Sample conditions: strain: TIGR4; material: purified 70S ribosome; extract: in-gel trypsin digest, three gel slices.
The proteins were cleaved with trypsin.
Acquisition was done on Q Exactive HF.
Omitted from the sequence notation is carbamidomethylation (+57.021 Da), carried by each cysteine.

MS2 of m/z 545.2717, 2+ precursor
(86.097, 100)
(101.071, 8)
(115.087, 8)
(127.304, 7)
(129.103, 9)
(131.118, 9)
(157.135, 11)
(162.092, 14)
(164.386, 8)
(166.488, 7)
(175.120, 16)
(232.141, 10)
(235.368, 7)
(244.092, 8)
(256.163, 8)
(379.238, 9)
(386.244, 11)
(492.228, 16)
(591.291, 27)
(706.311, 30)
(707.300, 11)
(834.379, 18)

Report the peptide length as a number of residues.
Residues: 10.

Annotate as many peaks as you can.
175.120: y1, 232.141: y2, 492.228: y4, 591.291: y5, 706.311: y6, 834.379: y7, 256.163: b3, 115.087: a2, 244.092: int QD, 86.097: imm(L/I), 101.071: imm(Q)

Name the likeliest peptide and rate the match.
1) AAIQDVMEGR - firm

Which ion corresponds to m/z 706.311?
Peak at m/z 706.311, assigned y6: the last 6 residues (DVMEGR), charge 1+.

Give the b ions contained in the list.
b3.

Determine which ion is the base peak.
The peak at m/z 86.097 is assigned to imm(L/I), which represents the immonium ion of leucine or isoleucine.